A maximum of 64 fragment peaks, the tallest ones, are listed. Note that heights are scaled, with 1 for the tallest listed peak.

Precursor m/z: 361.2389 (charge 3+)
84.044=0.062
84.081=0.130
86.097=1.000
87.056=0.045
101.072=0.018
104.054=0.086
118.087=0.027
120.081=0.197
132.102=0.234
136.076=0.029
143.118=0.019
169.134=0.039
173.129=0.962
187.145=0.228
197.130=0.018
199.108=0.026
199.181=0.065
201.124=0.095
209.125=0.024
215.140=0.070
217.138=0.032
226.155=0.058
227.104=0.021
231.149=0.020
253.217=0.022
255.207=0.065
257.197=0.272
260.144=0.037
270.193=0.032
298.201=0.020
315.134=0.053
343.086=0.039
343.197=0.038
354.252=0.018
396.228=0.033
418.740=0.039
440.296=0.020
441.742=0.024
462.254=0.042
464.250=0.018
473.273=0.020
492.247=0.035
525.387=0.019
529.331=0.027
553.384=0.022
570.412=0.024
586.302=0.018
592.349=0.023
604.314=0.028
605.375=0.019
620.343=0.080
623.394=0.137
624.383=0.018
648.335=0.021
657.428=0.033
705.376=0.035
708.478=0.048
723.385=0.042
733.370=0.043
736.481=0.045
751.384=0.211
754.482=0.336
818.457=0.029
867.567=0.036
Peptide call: TLLPKKPTAI (99%)
Mods: none | Molecular formula: C51H92N12O13 | Monoisotopic mass: 1080.6907 Da | Precursor error: +3.9 ppm | Cleavages seen: 5 of 9 | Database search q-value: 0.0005 | Taxon: Homo sapiens | Residues whose order the peaks leave open: T1-L2, K6-A9
Assignments:
84.081,imm K-NH3
86.097,imm L/I
132.102,y1
187.145,a2
197.130,b2-H2O
215.140,b2
354.252,PKK internal
529.331,y5
657.428,y6
736.481,y7-H2O
754.482,y7
867.567,y8

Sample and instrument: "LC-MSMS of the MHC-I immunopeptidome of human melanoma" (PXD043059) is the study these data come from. The analysed material came from Homo sapiens. Recorded for this sample: extract: MHC class I immunoprecipitated peptides. Protease digestion: not performed. Instrument of acquisition: orbitrap.